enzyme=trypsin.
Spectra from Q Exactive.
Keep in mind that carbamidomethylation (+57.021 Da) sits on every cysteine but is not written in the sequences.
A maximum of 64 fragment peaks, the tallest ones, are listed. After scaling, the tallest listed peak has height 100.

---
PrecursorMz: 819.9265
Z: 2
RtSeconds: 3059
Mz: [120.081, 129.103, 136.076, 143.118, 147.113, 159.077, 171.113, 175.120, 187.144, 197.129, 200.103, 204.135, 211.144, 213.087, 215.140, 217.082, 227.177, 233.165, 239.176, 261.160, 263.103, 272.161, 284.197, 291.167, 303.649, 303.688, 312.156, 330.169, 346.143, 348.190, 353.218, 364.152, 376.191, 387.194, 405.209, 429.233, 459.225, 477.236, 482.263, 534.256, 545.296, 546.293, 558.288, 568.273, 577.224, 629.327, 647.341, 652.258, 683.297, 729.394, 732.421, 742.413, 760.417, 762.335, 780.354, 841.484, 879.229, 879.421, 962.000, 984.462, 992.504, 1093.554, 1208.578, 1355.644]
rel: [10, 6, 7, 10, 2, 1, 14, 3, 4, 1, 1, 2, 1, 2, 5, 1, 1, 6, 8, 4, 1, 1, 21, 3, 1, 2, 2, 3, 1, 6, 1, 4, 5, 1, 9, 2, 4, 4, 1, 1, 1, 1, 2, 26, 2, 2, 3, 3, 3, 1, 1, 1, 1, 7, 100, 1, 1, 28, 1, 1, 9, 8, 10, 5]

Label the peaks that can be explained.
147.113	y(1) +K
204.135	y(2) +G
291.167	y(3) +S
348.190	y(4) +G
405.209	y(5) +G
568.273	y(6) +Y
683.297	y(7) +D
780.354	y(8) +P
879.421	y(9) +V
992.504	y(10) +L
1093.554	y(11) +T
1208.578	y(12) +D
1355.644	y(13) +F
171.113	b(2) +GL
284.197	b(3) +L
546.293	b(5) +FD
647.341	b(6) +T
760.417	b(7) +L
129.103	y(1)-18
762.335	y(8)-18
629.327	b(6)-18
742.413	b(7)-18
841.484	b(8)-18
143.118	a(2)
187.144	int. TL-28
197.129	int. VP
213.087	int. PD
215.140	int. TL
217.082	int. DT
227.177	int. LL
233.165	int. LF-28
261.160	int. LF
263.103	int. FD
312.156	int. VPD
330.169	int. DTL
346.143	int. FDT-18
364.152	int. FDT
429.233	int. DTLV
477.236	int. LFDT
577.224	int. PDYGGS
120.081	Imm-F
136.076	Imm-Y

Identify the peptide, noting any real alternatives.
GLLFDTLVPDYGGSGK (prob. 0.99)

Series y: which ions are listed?
y1, y2, y3, y4, y5, y6, y7, y8, y9, y10, y11, y12 and y13.